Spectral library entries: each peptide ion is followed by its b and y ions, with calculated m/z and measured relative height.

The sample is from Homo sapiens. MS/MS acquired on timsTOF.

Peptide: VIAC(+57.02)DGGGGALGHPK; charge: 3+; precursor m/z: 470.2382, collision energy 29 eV
- 244.166/51.8 y2
- 438.246/47.6 y4
- 551.330/46.1 y5
- 598.777/100.0 y13++
- 616.276/58.7 b6
- 622.367/28.0 y6
- 679.389/15.4 y7
- 730.319/16.1 b8
- 736.410/20.3 y8
- 793.432/39.9 y9
- 850.453/31.5 y10
- 858.377/57.3 b10
- 965.480/56.0 y11
- 1125.511/13.3 y12

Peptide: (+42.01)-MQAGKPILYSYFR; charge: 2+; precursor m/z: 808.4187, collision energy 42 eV
- 302.117/84.7 b2
- 373.154/31.7 b3
- 430.175/26.7 b4
- 485.251/35.6 y3
- 558.270/12.4 b5
- 572.283/32.2 y4
- 735.346/70.3 y5
- 848.430/51.5 y6
- 881.491/17.8 b8
- 961.514/26.7 y7
- 1058.567/100.0 y8
- 1131.587/40.1 b10
- 1186.662/38.1 y9
- 1243.683/23.8 y10
- 1314.720/20.8 y11
- 1442.779/14.9 y12

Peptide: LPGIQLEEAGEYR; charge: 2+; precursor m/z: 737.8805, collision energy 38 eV
- 268.166/78.7 b3
- 338.182/26.2 y2
- 381.250/62.3 b4
- 509.308/44.3 b5
- 524.246/9.0 y4
- 595.283/77.1 y5
- 622.392/22.1 b6
- 724.326/46.7 y6
- 853.369/45.1 y7
- 966.453/36.1 y8
- 1094.511/100.0 y9
- 1137.579/47.5 b11
- 1361.670/7.4 y12

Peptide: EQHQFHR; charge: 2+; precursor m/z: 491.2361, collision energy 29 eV
- 312.178/11.7 y2
- 395.167/85.7 b3
- 459.246/63.6 y3
- 587.305/67.5 y4
- 724.364/100.0 y5

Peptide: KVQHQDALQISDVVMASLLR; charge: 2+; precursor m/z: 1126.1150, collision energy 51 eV
- 488.319/54.2 y4
- 493.288/57.4 b4
- 559.356/100.0 y5
- 621.347/58.2 b5
- 736.374/62.8 b6
- 888.534/17.8 y8
- 920.495/41.1 b8
- 1003.560/53.5 y9
- 1048.553/52.7 b9
- 1161.637/76.0 b10
- 1331.735/55.0 y12
- 1363.696/8.5 b12

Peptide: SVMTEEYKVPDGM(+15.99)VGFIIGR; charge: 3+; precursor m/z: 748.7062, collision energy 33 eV
- 318.148/59.2 b3
- 589.305/43.3 y11++
- 605.377/46.7 y5
- 662.398/48.3 y6
- 784.419/80.8 y14++
- 848.940/45.0 y15++
- 893.905/59.2 b16++
- 913.461/100.0 y16++
- 950.447/82.5 b17++
- 963.985/47.5 y17++
- 1029.505/95.0 y18++
- 1035.500/23.3 b19++

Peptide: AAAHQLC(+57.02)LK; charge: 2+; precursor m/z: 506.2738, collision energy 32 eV
- 260.197/72.2 y2
- 351.178/43.5 b4
- 420.228/25.9 y3
- 479.236/100.0 b5
- 533.312/99.1 y4
- 592.320/36.1 b6
- 661.370/86.1 y5
- 752.351/53.7 b7
- 798.429/48.1 y6
- 869.466/82.4 y7
- 940.503/9.3 y8

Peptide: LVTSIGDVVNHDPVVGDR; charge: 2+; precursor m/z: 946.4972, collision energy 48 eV
- 314.207/51.3 b3
- 347.167/52.6 y3
- 401.239/17.8 b4
- 446.236/59.9 y4
- 514.324/55.9 b5
- 571.345/34.9 b6
- 642.357/79.6 y6
- 686.372/97.4 b7
- 757.384/17.1 y7
- 785.440/42.1 b8
- 884.509/35.5 b9
- 894.443/100.0 y8
- 1008.486/62.5 y9
- 1107.554/15.1 y10
- 1135.611/27.0 b11
- 1206.623/48.7 y11
- 1250.638/38.8 b12
- 1378.671/6.6 y13
- 1446.759/36.2 b14
- 1545.827/28.3 b15

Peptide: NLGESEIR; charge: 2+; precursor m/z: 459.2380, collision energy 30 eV
- 288.203/10.1 y2
- 417.246/8.8 y3
- 504.278/21.9 y4
- 630.273/13.0 b6
- 633.320/7.6 y5
- 690.342/100.0 y6
- 803.426/8.0 y7

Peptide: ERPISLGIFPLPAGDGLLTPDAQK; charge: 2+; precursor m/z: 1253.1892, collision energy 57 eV
- 558.288/71.4 y5
- 753.425/100.0 b7
- 772.420/96.1 y7
- 942.525/81.8 y9
- 1114.574/59.7 y11
- 1223.715/55.9 b11

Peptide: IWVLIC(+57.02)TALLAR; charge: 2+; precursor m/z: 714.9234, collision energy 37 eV
- 246.156/83.7 y2
- 399.239/100.0 b3
- 804.440/90.0 y7
- 917.524/38.7 y8
- 1030.608/80.0 y9
- 1129.676/83.7 y10

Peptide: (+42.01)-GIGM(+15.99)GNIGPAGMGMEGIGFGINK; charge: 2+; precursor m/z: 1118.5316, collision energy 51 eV
- 431.261/96.4 y4
- 578.330/100.0 y5
- 635.351/83.3 y6
- 701.329/39.3 b7
- 748.435/92.9 y7
- 805.457/58.3 y8
- 934.499/84.5 y9
- 1065.540/35.7 y10
- 1122.561/81.0 y11
- 1171.523/91.7 b13
- 1253.602/47.6 y12
- 1310.623/65.5 y13
- 1478.713/10.7 y15
- 1535.734/61.9 y16